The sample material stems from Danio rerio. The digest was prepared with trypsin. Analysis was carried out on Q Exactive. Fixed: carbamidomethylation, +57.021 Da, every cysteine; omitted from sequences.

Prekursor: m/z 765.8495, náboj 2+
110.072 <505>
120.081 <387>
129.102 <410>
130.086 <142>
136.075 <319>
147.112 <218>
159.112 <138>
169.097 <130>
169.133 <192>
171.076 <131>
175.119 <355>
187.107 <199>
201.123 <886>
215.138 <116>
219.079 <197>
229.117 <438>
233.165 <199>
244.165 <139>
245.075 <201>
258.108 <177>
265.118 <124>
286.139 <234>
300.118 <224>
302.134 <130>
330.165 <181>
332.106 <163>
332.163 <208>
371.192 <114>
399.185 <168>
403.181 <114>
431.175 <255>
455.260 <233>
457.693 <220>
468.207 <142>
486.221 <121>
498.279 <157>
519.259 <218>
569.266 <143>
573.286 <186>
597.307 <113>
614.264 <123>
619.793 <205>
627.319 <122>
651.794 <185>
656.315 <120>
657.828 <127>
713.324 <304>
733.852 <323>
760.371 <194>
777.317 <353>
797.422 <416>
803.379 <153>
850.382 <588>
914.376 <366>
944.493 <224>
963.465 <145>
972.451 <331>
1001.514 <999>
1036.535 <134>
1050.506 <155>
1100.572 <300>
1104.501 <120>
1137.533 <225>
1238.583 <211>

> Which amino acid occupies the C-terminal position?
Arginine (R)

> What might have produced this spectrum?
DITSSIHYEM(ox)YR - 0.99

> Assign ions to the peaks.
110.072 is imm. H, 136.075 is imm. Y, 175.119 is y1, 201.123 is a2, 229.117 is b2, 330.165 is b3, 399.185 is b4-H2O, 457.693 is y6++, 486.221 is b5-H2O, 614.264 is y4, 619.793 is y10-CH4SO++, 651.794 is y10++, 713.324 is y5-CH4SO, 777.317 is y5, 850.382 is y6-CH4SO, 914.376 is y6, 963.465 is y7-CH4SO, 1137.533 is y9-CH4SO, 1238.583 is y10-CH4SO